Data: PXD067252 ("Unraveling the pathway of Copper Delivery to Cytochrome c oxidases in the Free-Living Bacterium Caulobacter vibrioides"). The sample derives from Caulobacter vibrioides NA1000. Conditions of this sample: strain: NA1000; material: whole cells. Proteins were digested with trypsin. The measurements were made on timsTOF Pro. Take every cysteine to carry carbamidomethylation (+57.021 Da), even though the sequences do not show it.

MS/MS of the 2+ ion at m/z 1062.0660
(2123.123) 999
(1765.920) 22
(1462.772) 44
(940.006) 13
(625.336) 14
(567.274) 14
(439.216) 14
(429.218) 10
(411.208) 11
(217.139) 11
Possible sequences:
  MLITTTPFIEGRPVQEYK | 90%
Elemental formula: C97H155N23O28S | Theoretical neutral mass: 2122.1133 Da | Explained intensity: 97% | Source protein: UPF0145 protein CCNA_02462 (CCNA_02462, B8GZD8) | Protein's organism: Caulobacter vibrioides | Observed mass: 2122.117 Da | Order not fixed by the main ion series: M1-L2, P7-V14, E16-K18
What each peak is:
* 217.14 = a2
* 439.22 = y3
* 567.27 = y4
* 940.01 = y16^2+
* 1462.77 = y12
* 1765.92 = y15
* 2123.12 = p